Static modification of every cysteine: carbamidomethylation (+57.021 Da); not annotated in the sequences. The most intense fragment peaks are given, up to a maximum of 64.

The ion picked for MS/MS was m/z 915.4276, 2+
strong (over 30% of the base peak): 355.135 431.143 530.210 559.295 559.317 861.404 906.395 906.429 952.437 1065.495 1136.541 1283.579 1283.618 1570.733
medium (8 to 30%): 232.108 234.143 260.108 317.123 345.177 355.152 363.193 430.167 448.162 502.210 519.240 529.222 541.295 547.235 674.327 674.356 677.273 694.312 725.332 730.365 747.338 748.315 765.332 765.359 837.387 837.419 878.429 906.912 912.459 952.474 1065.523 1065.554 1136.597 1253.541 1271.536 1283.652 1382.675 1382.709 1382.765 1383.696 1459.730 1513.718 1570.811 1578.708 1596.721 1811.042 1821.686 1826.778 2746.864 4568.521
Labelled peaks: a2 = 232.108, y2 = 234.143, b2 = 260.108, b3 = 317.123, y3-H2O = 345.177, y3 = 363.193, b4-NH3 = 431.143, b4 = 448.162, a5 = 519.240, b5-H2O = 529.222, b5-NH3 = 530.210, y5-H2O = 541.295, b5 = 547.235, y5 = 559.317, y6 = 674.327, b6-NH3 = 677.273, b6 = 694.312, b7-H2O = 747.338, b7-NH3 = 748.315, b7 = 765.332, y7 = 837.387, b8-NH3 = 861.404, b8 = 878.429, precursor-H2O++ = 906.429, precursor-NH3++ = 906.912, y8 = 952.437, y9 = 1065.523, y10 = 1136.541, b11-H2O = 1253.541, b11 = 1271.536, y11 = 1283.618, y12 = 1382.675, y13 = 1513.718, y14 = 1570.733, b14-H2O = 1578.708, b14 = 1596.721
Potential peptides:
1) QMGMVFALDYDPVESK (0.99)
Modifications: none
Theoretical neutral mass: 1828.8376 Da
Mass error: +1.7 ppm
Share of listed intensity explained: 66%
Bonds covered: 12 of 15
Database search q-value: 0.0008
From protein: Pro-epidermal growth factor (Egf, P01132)
Residues: 516-531
Organism: Mus musculus
Measured neutral mass: 1828.841 Da

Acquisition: Derived from Mus musculus. The enzyme used for digestion was trypsin. Mass spectrometer used: TripleTOF 5600.